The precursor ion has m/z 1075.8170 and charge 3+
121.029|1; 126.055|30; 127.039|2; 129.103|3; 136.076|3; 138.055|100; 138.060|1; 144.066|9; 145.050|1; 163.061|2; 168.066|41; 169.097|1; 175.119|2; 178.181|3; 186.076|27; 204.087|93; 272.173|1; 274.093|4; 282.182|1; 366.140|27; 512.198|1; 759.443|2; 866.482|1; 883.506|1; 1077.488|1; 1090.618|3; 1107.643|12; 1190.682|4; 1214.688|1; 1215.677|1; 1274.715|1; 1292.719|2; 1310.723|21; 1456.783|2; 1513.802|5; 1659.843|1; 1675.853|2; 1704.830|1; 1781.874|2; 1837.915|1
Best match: not identified
Neutral mass: 3224.429 Da

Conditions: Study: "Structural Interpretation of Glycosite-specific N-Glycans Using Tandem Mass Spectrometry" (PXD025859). The sample: organism: Mus musculus; material: brain; treatment: untreated; extract: MAX glycopeptide enrichment. The peptides result from digestion with trypsin. Note that the data were acquired on Orbitrap Fusion Lumos with HCD fragmentation.